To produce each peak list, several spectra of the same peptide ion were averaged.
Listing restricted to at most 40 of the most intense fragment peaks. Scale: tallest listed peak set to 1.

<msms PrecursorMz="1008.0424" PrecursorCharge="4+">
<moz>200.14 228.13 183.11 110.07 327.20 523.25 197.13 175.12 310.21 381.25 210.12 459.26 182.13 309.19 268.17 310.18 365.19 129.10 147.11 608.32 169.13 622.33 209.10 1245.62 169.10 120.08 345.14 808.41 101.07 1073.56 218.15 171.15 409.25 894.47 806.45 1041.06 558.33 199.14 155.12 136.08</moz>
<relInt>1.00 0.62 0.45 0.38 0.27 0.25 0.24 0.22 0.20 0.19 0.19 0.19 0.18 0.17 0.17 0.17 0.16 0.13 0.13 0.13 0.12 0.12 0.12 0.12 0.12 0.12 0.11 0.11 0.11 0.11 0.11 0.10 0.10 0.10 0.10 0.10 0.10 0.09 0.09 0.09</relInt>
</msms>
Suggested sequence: QVVVETAANLHAPVIIAGTPGTFTHAGTENLLALVSAM(+15.99)AK
Estimated confidence: 0.60
Close rivals: other (prob. 0.40)
Peak annotations:
200.14,a2
228.13,b2
110.07,immonium H
327.20,b3
523.25,y5
197.13,int PV
310.21,int PVI
381.25,int APVI
210.12,b2-H2O
459.26,y5-CH4SO
309.19,b3-H2O
268.17,int APV
310.18,b3-NH3
365.19,y3
129.10,y1-H2O
147.11,y1
608.32,b12-H2O 2+
169.13,int PV-CO
622.33,y6
209.10,int HA
169.10,int AP
120.08,immonium F
345.14,int TEN
101.07,a1
218.15,y2
171.15,int VV-CO
409.25,b4-NH3
894.47,b9-H2O
806.45,y8
558.33,y6-CH4SO
199.14,int VV

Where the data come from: Origin (species): Escherichia coli. Dissociation method: HCD.